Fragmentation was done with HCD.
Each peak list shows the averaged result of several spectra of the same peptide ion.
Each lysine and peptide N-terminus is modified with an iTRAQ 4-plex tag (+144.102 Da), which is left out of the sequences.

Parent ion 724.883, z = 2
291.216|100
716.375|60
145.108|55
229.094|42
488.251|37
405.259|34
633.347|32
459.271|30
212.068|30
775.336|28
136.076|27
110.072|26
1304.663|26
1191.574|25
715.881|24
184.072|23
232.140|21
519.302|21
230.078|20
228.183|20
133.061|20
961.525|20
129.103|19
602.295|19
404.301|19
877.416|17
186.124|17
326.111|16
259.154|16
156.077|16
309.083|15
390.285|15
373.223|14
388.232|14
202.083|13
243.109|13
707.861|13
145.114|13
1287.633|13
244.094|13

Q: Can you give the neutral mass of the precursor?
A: From (m/z − 1.00728) × 2 we get 1447.751 Da.

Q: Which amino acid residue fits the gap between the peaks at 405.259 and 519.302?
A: The match is asparagine (N): gap 114.043, residue mass 114.043.

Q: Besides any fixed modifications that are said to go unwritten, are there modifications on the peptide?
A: No, none to report.

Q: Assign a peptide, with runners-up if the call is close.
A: IDDNTLNNNK - 99%

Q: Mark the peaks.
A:
- 291.22: y1
- 716.38: p-NH3²⁺
- 145.11: cleaved tag
- 229.09: NN internal
- 488.25: b3
- 405.26: y2
- 633.35: y4
- 1191.57: y9
- 715.88: p-H2O²⁺
- 519.30: y3
- 230.08: DN internal
- 961.53: y7
- 602.30: b4
- 373.22: b2
- 388.23: y2-NH3
- 202.08: DN-CO internal

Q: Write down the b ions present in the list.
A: b2, b3 and b4.

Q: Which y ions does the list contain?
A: y1, y2, y3, y4, y7 and y9.

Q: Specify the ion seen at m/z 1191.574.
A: m/z 1191.574, ion y9, the last 9 residues (DDNTLNNNK), charge 1+.